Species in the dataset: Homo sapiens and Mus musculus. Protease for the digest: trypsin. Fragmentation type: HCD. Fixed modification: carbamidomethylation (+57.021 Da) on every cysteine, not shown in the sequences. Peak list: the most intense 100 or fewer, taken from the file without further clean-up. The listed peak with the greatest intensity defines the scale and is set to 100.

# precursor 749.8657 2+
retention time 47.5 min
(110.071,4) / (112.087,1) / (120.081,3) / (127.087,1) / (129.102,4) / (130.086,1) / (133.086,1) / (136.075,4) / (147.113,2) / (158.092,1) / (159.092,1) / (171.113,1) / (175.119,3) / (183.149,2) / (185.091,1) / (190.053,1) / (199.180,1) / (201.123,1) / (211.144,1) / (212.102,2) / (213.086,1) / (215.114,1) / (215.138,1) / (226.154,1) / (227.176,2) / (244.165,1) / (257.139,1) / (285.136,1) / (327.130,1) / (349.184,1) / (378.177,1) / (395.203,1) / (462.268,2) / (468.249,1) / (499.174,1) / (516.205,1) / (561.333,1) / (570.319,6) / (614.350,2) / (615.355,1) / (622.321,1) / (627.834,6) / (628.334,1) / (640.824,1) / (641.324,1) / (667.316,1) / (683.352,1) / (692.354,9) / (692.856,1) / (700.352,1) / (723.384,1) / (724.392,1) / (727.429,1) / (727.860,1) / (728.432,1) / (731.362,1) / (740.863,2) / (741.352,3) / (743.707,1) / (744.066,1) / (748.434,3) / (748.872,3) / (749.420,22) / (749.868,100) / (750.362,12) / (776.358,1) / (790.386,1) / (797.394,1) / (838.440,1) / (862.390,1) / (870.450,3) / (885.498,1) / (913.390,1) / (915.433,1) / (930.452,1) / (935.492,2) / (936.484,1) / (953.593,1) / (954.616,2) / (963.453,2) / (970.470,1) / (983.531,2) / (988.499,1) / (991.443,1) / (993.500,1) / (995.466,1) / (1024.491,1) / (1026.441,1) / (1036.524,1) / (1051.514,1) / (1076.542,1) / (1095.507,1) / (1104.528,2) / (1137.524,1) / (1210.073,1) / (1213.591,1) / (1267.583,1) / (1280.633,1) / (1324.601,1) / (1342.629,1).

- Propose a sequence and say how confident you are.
  DEDRIFTNLYGR
ID confidence: 99%

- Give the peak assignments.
    112.09 R-NH3 immonium
  120.08 F immonium
  136.08 Y immonium
  158.09 y(1)-NH3
  175.12 y(1)
  215.11 y(2)-NH3
  378.18 y(3)-NH3
  395.20 y(3)
  499.17 b(4)-NH3
  516.21 b(4)
  570.32 y(9)++
  622.32 y(5)
  627.83 y(10)++
  628.33 y(10)++ 13C
  683.35 y(11)-H2O++
  692.35 y(11)++
  692.86 y(11)++ 13C
  723.38 y(6)
  740.86 prec-H2O++
  741.35 prec-NH3++
  749.87 prec++
  776.36 b(6)
  870.45 y(7)
  963.45 a(8)
  983.53 y(8)
  991.44 b(8)
  1076.54 a(9)
  1104.53 b(9)
  1267.58 b(10)
  1324.60 b(11)

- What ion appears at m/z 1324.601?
  Ion: b(11). m/z: 1324.601. Corresponds to the first 11 residues (DEDRIFTNLYG), charge 1+.